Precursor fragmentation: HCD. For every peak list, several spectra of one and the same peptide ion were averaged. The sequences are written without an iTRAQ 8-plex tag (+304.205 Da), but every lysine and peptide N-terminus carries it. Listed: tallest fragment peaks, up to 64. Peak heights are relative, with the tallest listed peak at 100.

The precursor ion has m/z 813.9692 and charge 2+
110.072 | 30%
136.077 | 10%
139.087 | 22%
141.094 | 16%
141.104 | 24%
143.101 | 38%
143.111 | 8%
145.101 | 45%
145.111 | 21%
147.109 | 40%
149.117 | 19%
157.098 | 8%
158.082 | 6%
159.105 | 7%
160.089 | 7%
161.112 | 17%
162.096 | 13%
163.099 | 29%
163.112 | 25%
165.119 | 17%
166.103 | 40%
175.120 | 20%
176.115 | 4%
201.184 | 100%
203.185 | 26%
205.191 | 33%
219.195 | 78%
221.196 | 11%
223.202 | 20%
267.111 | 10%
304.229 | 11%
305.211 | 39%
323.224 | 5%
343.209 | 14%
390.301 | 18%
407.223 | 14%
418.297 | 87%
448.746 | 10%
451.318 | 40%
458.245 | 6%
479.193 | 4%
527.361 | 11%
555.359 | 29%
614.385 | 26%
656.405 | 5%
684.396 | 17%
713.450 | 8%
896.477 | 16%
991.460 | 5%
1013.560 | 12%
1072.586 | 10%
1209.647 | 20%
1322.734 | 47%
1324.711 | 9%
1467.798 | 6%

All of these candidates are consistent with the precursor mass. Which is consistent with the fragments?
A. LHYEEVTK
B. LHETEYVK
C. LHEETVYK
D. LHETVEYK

(C)

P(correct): 99%
Peak identities:
110.072 → H immonium
136.077 → Y immonium
305.211 → whole tag
390.301 → a1
407.223 → b4(2+)
418.297 → b1
448.746 → b5-18(2+)
451.318 → y1
527.361 → a2
555.359 → b2
614.385 → y2
656.405 → a3
684.396 → b3
713.450 → y3
896.477 → b5-18
1013.560 → b6
1072.586 → y6
1209.647 → y7